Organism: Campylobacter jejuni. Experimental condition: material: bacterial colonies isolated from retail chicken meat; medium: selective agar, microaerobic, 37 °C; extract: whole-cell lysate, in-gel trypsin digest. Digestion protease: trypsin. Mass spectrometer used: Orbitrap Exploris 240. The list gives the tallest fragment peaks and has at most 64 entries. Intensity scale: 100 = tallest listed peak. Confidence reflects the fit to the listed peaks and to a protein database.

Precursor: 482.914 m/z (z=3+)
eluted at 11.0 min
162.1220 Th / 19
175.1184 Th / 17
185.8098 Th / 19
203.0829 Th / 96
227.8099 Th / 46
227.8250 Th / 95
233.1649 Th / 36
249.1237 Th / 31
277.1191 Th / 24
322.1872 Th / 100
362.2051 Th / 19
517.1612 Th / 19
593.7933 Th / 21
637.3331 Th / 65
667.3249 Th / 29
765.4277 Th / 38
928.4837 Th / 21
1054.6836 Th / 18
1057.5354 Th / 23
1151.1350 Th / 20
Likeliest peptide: IFEEYKSLDFR
Probability correct: 0.99
Alternative assignments: none
Formula: C68H99N15O20
Theoretical neutral mass: 1445.7191 Da
Bonds covered: 8 of 10
Fragment annotation: y(1) (175.1184), y(2) (322.1872), y(5) (637.3331), y(6) (765.4277), y(7) (928.4837), y(8) (1057.5354), y(9)++ (593.7933), y(10)++ (667.3249), a(2) (233.1649), a(3) (362.2051), int. FE-CO (249.1237), int. FE (277.1191)